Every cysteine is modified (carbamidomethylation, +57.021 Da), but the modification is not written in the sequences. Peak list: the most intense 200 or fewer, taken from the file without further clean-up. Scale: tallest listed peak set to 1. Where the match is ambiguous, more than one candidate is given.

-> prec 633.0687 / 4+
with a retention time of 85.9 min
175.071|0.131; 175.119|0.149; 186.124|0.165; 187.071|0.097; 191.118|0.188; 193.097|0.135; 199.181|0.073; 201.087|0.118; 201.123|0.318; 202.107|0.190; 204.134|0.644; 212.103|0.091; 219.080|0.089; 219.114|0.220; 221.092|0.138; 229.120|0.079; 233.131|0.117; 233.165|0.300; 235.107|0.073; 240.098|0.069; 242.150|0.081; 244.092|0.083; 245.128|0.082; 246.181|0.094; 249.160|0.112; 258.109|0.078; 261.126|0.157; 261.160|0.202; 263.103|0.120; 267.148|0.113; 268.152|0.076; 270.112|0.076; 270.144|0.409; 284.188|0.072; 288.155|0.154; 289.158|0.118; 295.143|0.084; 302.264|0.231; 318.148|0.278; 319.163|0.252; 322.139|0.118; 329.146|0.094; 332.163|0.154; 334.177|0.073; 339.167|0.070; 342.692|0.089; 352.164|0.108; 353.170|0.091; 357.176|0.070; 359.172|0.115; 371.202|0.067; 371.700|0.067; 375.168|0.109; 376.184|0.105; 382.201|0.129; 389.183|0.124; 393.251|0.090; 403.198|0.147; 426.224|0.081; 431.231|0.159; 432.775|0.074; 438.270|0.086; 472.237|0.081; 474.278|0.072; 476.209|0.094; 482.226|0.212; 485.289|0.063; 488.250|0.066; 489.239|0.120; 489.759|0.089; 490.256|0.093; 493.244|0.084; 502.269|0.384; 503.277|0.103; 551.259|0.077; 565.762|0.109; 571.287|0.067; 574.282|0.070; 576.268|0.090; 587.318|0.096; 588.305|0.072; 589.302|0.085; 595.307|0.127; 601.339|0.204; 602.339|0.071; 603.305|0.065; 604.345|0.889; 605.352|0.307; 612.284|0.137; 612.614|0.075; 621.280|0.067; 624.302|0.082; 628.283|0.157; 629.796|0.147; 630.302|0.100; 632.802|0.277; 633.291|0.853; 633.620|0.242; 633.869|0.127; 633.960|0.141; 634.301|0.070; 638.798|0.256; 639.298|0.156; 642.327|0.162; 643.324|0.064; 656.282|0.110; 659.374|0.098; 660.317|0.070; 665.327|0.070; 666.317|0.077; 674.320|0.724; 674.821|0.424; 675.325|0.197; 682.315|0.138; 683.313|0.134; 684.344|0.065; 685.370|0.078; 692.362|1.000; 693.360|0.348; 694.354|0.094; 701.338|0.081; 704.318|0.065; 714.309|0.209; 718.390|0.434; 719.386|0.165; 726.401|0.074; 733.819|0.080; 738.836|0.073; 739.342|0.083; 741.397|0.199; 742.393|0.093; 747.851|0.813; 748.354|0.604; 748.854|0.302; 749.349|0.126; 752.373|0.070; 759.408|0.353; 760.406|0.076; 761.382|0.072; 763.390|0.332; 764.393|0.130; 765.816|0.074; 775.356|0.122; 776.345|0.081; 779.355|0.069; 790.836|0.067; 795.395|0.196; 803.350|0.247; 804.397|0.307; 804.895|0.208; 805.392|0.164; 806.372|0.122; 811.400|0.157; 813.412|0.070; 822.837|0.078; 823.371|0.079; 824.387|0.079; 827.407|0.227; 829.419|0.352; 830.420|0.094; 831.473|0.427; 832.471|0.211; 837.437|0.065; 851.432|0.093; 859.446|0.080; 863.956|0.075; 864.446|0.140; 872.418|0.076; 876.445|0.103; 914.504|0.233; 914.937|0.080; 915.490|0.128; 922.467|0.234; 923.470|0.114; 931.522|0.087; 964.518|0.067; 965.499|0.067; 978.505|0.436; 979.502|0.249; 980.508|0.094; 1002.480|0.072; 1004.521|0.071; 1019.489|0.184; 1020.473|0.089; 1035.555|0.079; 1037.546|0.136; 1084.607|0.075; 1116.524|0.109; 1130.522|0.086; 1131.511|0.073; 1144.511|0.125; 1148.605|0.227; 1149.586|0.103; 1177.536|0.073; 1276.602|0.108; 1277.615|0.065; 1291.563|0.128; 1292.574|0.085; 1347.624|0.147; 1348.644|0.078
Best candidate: VAM(+15.99)LAVTGYLFAEQW(+3.99)HPLYDGK
Certainty: 90%
Theoretical neutral mass: 2528.2410 Da | Matched intensity: 38% | Bond coverage: 17 of 21 | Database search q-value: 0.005 | Source protein: Light harvesting complex protein (LHCP29, D7FPU8) | Taxon: Ectocarpus siliculosus | Precursor neutral mass: 2528.246 Da
Fragment assignments:
* 204.134 = y2
* 319.163 = y3
* 482.226 = y4
* 595.307 = y5
* 692.362 = y6
* 829.419 = y7
* 1019.489 = y8
* 574.282 = y9++
* 1276.602 = y10
* 638.798 = y10++
* 1347.624 = y11
* 674.320 = y11++
* 747.851 = y12++
* 804.397 = y13++
* 318.148 = b3
* 431.231 = b4
* 502.269 = b5
* 601.339 = b6
* 759.408 = b8
* 922.467 = b9
* 1035.555 = b10
* 186.124 = y2-H2O
* 811.400 = y7-H2O
* 1002.480 = y8-NH3
* 1130.522 = y9-NH3
* 565.762 = y9-NH3++
* 629.796 = y10-H2O++
* 739.342 = y12-NH3++
* 795.395 = y13-H2O++
* 438.270 = b5-CH4SO
* 741.397 = b8-H2O
* 474.278 = a5
* 322.139 = internal TGY
* 329.146 = internal AEQ
* 332.163 = internal AM(+15.99)L
* 334.177 = internal GYL
* 403.198 = internal AM(+15.99)LA
* 503.277 = b5 isotope
* 602.339 = b6 isotope
* 630.302 = y10-H2O++ isotope
* 639.298 = y10++ isotope
* 674.821 = y11++ isotope
* 675.325 = y11++ 2nd isotope
* 693.360 = y6 isotope
* 748.354 = y12++ isotope
* 748.854 = y12++ 2nd isotope
* 760.406 = b8 isotope
* 804.895 = y13++ isotope
* 805.392 = y13++ 2nd isotope
* 830.420 = y7 isotope
* 923.470 = b9 isotope
* 1277.615 = y10 isotope

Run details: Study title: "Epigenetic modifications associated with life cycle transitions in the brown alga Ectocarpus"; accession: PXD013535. Taxon: Ectocarpus siliculosus. Experimental condition: strain: Ec32; material: histones from isolated nuclei; extract: acid-extracted histones, SDS-PAGE gel band, protease digest. The enzyme used for digestion was trypsin. Instrument used: Q Exactive HF-X. Fragmentation used: HCD.